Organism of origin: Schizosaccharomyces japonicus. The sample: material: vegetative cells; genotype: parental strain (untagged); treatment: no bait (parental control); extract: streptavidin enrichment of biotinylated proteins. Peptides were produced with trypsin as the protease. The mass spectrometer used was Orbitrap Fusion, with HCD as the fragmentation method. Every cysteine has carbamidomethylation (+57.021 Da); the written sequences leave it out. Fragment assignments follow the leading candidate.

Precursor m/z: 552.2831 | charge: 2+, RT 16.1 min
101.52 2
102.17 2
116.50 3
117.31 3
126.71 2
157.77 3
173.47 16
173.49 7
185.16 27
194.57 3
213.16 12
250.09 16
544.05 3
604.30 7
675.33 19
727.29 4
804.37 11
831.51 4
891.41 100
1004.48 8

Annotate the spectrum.
185.16 [a_2] | 213.16 [b_2] | 604.30 [y_5] | 675.33 [y_6] | 804.37 [y_7] | 891.41 [y_8] | 1004.48 [y_9]

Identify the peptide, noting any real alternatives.
- VLSEAEQAEK [99%]

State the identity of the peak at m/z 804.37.
m/z 804.37 is assigned as y_7, that is, the last 7 residues (EAEQAEK), charge 1+.

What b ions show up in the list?
b2.

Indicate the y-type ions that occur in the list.
y5, y6, y7, y8 and y9.

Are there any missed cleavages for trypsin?
None were missed.